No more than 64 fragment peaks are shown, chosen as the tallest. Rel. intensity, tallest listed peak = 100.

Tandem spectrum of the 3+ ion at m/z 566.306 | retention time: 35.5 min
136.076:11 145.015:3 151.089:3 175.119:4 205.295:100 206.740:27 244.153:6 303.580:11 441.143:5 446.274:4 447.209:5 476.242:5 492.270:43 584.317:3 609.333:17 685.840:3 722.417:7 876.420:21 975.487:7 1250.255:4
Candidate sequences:
1. ALRDAGYEVIYTGIR - 0.90
Calculated mass: 1695.8944 Da
Ions assigned:
175.119 y1
446.274 y4
609.333 y5
722.417 y6
584.317 b6
876.420 b8
975.487 b9
136.076 imm(Y)

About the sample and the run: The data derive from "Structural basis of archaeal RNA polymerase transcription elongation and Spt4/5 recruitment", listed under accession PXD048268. The sample comes from Pyrococcus furiosus. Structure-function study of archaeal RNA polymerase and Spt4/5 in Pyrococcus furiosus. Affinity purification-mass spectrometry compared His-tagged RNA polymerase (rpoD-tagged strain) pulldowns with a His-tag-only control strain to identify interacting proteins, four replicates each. Sample conditions: strain: HisOnly; material: His-tag affinity eluate from cell lysate; genotype: plasmid expressing 6xHis-tag only; treatment: pulldown bait: His-tag only (control); time: 12 hours growth; medium: half-strength SME with yeast extract, peptone, pyruvate; setting: 95 °C, anaerobic. Proteins were digested with trypsin. MS instrument: Q Exactive HF.